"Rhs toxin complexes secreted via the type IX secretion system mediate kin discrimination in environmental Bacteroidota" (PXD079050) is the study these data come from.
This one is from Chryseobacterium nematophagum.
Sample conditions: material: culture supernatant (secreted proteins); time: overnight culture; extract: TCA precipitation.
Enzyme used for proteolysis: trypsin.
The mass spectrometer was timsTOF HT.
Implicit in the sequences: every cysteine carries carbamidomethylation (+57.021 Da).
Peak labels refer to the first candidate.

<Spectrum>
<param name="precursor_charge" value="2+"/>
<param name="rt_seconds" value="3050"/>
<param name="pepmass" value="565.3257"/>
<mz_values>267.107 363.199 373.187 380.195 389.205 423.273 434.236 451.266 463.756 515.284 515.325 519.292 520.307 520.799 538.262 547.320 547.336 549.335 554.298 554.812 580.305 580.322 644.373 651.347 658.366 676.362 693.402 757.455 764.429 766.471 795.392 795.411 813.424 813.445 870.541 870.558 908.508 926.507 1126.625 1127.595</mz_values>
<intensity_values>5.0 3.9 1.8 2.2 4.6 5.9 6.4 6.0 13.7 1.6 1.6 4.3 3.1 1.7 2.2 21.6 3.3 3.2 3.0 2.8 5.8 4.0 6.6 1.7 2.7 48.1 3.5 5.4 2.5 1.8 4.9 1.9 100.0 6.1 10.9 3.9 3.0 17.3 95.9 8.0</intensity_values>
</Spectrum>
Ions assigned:
373.187 b3
515.325 y4
644.373 y5
757.455 y6
870.541 y7
Sequences that fit: {"MQLIELLNR": 0.90}
Mods: none
Chemical formula: C49H88N14O14S
Mass error: +3.8 ppm
Backbone bonds with an ion: 4 of 8
From protein: UDP-N-acetylmuramoyl-L-alanyl-D-glutamate--2,6-diaminopimelate ligase (murE, A0A3M7TEN1)
Location: 1-9